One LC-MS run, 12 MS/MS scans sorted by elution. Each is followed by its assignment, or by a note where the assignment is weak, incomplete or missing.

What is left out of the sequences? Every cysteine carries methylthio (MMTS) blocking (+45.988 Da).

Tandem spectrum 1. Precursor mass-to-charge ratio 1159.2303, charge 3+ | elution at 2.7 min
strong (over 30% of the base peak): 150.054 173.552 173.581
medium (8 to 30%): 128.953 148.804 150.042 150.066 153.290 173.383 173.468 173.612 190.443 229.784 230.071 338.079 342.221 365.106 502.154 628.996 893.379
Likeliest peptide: no peptide assigned

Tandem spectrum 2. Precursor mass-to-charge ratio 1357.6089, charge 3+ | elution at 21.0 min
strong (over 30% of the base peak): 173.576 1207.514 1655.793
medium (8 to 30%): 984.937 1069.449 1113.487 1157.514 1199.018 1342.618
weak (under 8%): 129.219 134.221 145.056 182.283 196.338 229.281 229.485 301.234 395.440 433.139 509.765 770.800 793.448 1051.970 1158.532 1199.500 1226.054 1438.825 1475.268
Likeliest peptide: unassigned

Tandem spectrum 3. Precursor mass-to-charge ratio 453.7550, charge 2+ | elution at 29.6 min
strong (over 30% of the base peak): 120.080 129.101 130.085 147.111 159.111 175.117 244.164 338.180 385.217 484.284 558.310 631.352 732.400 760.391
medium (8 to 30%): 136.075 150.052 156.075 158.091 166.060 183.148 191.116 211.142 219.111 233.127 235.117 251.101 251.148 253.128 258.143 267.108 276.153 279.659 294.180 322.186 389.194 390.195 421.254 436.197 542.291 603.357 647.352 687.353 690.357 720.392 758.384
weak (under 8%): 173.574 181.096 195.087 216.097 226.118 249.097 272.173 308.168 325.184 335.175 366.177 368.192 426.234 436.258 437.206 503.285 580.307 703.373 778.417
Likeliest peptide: RLDVFEK [65%] or none of these [35%]
Assignments: {"120.08": "imm. F", "129.10": "y1-H2O", "130.09": "y1-NH3", "147.11": "y1", "258.14": "y2-H2O", "276.15": "y2", "368.19": "b3-NH3", "385.22": "b3", "484.28": "b4", "603.36": "a5", "631.35": "b5", "732.40": "a6", "760.39": "b6"}

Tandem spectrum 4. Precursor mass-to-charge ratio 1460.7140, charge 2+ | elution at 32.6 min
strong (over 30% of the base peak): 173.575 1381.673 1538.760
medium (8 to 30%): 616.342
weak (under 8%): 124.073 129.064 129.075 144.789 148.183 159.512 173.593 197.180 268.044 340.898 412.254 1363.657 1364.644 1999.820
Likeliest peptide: no peptide assigned

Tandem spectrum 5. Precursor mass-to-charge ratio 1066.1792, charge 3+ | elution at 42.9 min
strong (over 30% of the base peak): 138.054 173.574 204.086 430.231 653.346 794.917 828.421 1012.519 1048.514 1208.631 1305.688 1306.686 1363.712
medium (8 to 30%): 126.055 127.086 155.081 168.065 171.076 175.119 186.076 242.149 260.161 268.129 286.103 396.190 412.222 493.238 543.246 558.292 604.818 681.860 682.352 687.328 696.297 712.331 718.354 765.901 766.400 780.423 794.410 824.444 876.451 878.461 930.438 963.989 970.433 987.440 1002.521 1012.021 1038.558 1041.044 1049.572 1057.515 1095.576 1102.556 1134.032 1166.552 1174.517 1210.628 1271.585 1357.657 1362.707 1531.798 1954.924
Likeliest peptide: none found

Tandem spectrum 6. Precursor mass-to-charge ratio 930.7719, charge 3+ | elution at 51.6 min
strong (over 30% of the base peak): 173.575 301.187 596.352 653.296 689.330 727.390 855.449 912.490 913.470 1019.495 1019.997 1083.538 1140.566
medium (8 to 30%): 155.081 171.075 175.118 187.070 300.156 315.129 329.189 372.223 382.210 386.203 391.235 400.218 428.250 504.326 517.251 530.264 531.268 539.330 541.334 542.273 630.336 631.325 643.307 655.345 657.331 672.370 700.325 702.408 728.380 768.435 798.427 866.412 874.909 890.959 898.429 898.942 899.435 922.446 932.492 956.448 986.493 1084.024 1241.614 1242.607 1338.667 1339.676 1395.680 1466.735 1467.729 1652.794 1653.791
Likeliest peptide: none found

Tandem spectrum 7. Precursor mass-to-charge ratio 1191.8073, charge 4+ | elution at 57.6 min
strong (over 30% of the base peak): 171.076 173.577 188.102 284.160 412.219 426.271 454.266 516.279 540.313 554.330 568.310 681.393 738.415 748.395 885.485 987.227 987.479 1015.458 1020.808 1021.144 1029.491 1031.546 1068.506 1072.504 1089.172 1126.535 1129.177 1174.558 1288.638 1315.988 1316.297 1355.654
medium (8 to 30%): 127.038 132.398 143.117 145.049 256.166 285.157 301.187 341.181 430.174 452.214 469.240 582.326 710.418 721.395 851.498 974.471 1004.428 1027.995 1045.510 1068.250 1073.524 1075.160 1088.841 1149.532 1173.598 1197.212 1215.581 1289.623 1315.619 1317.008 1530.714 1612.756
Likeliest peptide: unassigned

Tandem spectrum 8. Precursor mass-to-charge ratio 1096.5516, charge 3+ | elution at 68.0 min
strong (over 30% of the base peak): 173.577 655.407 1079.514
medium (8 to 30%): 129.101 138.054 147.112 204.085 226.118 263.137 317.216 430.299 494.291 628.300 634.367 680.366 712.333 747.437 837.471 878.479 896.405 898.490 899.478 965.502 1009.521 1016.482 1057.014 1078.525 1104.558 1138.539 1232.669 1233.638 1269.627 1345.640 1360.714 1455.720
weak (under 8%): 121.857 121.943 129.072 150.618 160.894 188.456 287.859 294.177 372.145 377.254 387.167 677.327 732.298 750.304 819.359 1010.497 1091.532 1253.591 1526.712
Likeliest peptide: unknown

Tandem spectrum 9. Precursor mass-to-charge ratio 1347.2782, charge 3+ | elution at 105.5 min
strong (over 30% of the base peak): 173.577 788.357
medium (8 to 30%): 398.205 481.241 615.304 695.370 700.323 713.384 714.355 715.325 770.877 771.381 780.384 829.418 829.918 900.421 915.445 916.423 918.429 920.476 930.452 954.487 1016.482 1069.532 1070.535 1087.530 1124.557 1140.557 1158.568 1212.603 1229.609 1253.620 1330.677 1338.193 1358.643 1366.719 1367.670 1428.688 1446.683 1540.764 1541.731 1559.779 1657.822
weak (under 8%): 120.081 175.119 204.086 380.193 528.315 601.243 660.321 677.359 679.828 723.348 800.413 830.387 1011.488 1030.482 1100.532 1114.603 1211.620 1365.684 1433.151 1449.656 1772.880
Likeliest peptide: unidentified

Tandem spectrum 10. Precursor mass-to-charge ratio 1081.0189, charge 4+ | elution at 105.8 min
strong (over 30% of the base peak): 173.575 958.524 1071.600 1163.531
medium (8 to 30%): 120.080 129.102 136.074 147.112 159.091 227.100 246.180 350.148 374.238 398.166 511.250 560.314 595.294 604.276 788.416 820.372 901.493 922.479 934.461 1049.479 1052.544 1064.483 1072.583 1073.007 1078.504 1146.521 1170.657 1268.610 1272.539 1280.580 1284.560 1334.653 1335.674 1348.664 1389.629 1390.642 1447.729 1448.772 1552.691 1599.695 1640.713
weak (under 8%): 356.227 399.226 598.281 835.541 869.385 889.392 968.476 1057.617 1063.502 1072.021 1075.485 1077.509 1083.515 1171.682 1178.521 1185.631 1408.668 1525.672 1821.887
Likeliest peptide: no confident match

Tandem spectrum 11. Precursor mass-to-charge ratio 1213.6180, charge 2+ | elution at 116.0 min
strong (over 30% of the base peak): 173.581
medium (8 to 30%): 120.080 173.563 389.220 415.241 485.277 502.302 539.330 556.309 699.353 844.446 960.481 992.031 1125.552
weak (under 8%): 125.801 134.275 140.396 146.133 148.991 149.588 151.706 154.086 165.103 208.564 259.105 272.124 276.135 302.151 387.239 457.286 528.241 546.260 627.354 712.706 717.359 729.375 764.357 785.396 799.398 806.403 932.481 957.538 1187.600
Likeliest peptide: none found

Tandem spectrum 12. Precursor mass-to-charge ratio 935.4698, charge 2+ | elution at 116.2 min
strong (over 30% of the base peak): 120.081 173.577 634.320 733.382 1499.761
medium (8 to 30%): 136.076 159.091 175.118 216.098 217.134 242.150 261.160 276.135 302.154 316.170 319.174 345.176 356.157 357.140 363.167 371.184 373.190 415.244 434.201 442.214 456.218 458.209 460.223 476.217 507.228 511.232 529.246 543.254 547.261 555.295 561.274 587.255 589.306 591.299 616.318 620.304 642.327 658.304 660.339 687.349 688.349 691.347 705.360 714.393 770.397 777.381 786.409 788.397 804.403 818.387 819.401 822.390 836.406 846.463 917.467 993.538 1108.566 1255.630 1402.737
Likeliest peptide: no confident match

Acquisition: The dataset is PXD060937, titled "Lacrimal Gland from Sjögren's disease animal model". Origin (species): Mus musculus. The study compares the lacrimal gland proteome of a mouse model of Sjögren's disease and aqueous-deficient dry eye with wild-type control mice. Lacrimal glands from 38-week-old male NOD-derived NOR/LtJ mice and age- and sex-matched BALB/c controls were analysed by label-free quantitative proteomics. Experimental condition: material: lacrimal gland; strain: NOR/LtJ (NOD-derived); health: Sjögren's disease model (dry eye); time: 38 weeks of age; extract: urea lysate, S-Trap tryptic digest. The protease here was trypsin. The peptide ions were fragmented by HCD; the mass spectrometer was Orbitrap Fusion ETD.